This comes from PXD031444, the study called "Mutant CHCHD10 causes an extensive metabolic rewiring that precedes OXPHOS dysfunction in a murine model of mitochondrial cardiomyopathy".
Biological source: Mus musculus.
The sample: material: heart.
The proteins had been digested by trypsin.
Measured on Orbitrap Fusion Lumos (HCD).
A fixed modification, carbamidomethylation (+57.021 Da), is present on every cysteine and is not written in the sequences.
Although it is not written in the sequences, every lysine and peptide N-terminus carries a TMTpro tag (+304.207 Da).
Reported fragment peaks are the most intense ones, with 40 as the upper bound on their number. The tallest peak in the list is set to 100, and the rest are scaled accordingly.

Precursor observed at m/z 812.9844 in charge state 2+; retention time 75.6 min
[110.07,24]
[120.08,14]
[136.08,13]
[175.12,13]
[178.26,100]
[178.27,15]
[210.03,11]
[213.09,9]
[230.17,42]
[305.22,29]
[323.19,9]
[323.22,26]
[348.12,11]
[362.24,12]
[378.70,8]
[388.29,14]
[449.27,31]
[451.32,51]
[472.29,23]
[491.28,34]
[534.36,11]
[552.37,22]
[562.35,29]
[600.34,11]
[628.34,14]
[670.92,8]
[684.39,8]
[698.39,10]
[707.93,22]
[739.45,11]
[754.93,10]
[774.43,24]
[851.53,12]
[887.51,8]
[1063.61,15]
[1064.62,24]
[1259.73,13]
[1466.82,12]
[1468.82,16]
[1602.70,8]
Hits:
1. GSLPDLWTK 95%
PTMs: only the fixed ones | Chemical formula: C63[13C]14H123N13[15N]4O20 | Monoisotopic mass: 1623.9481 Da | Mass error: +3.8 ppm | Matched intensity: 31% | Bond coverage: 7 of 8 | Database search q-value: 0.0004 | Stretches of unproven order: P4-D5
Explained peaks: y1 (451.32), y2 (552.37), y4 (851.53), y6 (1063.61), b1 (362.24), b2 (449.27), b3 (562.35), b5 (774.43), b6 (887.51), a3 (534.36), intact tag (305.22)